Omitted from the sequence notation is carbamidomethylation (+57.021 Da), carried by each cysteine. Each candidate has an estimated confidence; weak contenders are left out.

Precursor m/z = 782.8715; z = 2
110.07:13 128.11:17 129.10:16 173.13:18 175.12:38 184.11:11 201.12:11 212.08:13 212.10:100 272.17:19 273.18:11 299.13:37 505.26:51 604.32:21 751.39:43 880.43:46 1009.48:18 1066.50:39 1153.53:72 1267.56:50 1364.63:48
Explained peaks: 173.13 = a2 | 175.12 = y1 | 184.11 = int. PN-CO | 201.12 = b2 | 212.10 = int. PN | 299.13 = int. PNS | 505.26 = y4 | 604.32 = y5 | 751.39 = y6 | 880.43 = y7 | 1009.48 = y8 | 1066.50 = y9 | 1153.53 = y10 | 1267.56 = y11 | 1364.63 = y12
Shortlist:
1. VTPNSGEEFVAQMR (prob. 99%)
Precursor error: -4.3 ppm
Share of listed intensity explained: 87%
Backbone bonds with an ion: 10 of 13
Observed mass: 1563.728 Da

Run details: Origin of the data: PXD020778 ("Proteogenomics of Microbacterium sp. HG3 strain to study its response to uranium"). Derived from Microbacterium sp. The sample: strain: HG3. The digest was prepared with trypsin. Mass spectrometer used: Q Exactive HF.